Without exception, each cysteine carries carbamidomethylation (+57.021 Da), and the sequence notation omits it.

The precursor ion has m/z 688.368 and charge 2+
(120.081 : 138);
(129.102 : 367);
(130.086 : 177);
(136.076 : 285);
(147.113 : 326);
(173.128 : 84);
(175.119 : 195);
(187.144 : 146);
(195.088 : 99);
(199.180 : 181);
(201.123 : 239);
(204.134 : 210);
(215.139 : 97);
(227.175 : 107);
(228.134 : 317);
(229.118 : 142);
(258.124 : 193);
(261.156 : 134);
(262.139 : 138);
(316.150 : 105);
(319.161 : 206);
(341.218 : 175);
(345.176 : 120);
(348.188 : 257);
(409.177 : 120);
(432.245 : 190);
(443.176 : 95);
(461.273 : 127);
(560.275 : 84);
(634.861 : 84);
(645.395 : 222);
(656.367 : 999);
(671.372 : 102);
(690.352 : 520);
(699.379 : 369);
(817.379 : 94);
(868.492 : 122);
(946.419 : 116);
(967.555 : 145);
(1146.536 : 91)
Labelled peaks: 147.113 = y1 +K | 262.139 = y2 +D | 409.177 = y3 +M(ox) | 227.175 = b2 +LI | 868.492 = b8 | 967.555 = b9 +V | 129.102 = y1-H2O | 130.086 = y1-NH3 | 345.176 = y3-CH4SO | 199.180 = a2 | 656.367 = p-CH4SO^2
Top candidate: LIRDEGLAVM(ox)DK
Assignment confidence: good, 90%
Chemical formula: C58H102N16O20S; Bonds covered: 5 of 11; Protein's organism: Homo sapiens; Order not shown by the fragments: R3-A8
Probably mixed in: VESLEQEAANER, charge 2, m/z 687.83; its peaks: 175.119 = y1 | 229.118 = b2 | 316.150 = b3 | 560.275 = y5 | 817.379 = y7 | 946.419 = y8 | 1146.536 = y10

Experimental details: The sample was prepared from Homo sapiens. The protease here was trypsin. Fragmented using HCD.